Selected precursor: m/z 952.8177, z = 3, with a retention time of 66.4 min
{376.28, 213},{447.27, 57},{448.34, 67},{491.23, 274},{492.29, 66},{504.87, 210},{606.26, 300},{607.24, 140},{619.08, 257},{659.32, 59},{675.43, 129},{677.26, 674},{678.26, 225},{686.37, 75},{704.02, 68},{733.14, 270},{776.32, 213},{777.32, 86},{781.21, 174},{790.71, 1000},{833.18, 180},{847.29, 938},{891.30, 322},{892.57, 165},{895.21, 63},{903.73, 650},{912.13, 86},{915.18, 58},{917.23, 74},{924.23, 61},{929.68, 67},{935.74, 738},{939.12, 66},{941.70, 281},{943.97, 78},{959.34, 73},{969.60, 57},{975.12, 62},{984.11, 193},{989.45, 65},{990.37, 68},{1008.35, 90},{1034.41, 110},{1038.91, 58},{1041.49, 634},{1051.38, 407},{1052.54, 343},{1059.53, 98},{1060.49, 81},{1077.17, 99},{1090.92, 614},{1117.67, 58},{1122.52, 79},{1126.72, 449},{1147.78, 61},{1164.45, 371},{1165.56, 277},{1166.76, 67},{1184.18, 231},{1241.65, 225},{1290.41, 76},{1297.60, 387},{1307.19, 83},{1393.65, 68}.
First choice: [+229.1629]-LEHGDGGILDLDDILC[+57.0215]DVADDK[+229.1629]
How sure: 0.99
Mods: a TMT 6/10/11-plex tag on the N-terminus, carbamidomethylation on C16 and a TMT 6/10/11-plex tag on K22
Elemental formula: C116[13C]8H200N28[15N]2O44S
Calculated monoisotopic mass: 2855.4264 Da
Mass error: +1.7 ppm
Backbone bonds with an ion: 14 of 21
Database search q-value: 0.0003
Taxon: Homo sapiens
Observed mass: 2855.431 Da
Order not shown by the fragments: L1-D5, L9-L11
Fragment matches:
{376.28, 213} y1,{447.27, 57} unassigned,{448.34, 67} b7++,{491.23, 274} y2,{492.29, 66} y2 13C,{504.87, 210} b8++,{606.26, 300} y3,{607.24, 140} y3 13C,{619.08, 257} unassigned,{659.32, 59} y4-H2O,{675.43, 129} b11++,{677.26, 674} y4,{678.26, 225} y4 13C,{686.37, 75} unassigned,{704.02, 68} unassigned,{733.14, 270} b12++,{776.32, 213} y5,{777.32, 86} y5 13C,{781.21, 174} b5,{790.71, 1000} b13++,{833.18, 180} unassigned,{847.29, 938} b14++,{891.30, 322} y6,{892.57, 165} unassigned,{895.21, 63} b7,{903.73, 650} b15++,{912.13, 86} unassigned,{915.18, 58} unassigned,{917.23, 74} unassigned,{924.23, 61} unassigned,{929.68, 67} unassigned,{935.74, 738} unassigned,{939.12, 66} unassigned,{941.70, 281} unassigned,{943.97, 78} unassigned,{959.34, 73} unassigned,{969.60, 57} unassigned,{975.12, 62} unassigned,{984.11, 193} unassigned,{989.45, 65} unassigned,{990.37, 68} b8-H2O,{1008.35, 90} b8,{1034.41, 110} y7-NH3,{1038.91, 58} y17++,{1041.49, 634} b17++,{1051.38, 407} y7,{1052.54, 343} y7 13C,{1059.53, 98} unassigned,{1060.49, 81} unassigned,{1077.17, 99} unassigned,{1090.92, 614} b18++,{1117.67, 58} unassigned,{1122.52, 79} unassigned,{1126.72, 449} unassigned,{1147.78, 61} unassigned,{1164.45, 371} y8,{1165.56, 277} y8 13C,{1166.76, 67} unassigned,{1184.18, 231} unassigned,{1241.65, 225} unassigned,{1290.41, 76} unassigned,{1297.60, 387} unassigned,{1307.19, 83} unassigned,{1393.65, 68} unassigned.

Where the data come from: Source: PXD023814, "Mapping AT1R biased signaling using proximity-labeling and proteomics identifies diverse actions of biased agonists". The sample derives from Homo sapiens. Sample details: material: cells (streptavidin-enriched proximity-labeled proteins); genotype: doxycycline-inducible AT1R-APEX overexpression; extract: biotin-streptavidin enrichment; method: TMT multiplexed labeling, Orbitrap. Proteolysis was carried out with trypsin. Fragmentation was done with CID. The fragment scans are low resolution (about ±0.5 m/z).